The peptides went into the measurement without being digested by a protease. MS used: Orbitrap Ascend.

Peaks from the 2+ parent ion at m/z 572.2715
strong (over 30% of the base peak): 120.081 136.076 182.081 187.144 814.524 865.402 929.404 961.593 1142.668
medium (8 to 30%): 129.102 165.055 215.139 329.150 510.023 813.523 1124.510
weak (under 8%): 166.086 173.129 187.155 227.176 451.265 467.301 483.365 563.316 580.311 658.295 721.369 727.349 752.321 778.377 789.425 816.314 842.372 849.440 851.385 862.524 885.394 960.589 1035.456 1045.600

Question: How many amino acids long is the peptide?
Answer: It contains 9 residues.

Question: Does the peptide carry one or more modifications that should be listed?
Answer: Yes, the peptide bears oxidation on M5.

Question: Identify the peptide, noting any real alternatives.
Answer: TLSDM[Oxidation]EYRL (confidence 99%)

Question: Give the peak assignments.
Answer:
929.404	y7
187.144	a2
865.402	y7-CH4SO
136.076	imm Y
215.139	b2
727.349	y5
451.265	y3
842.372	y6
778.377	y6-CH4SO
580.311	y4

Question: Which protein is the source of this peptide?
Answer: Protein POF1B (POF1B, Q8WVV4), residues 411 to 419.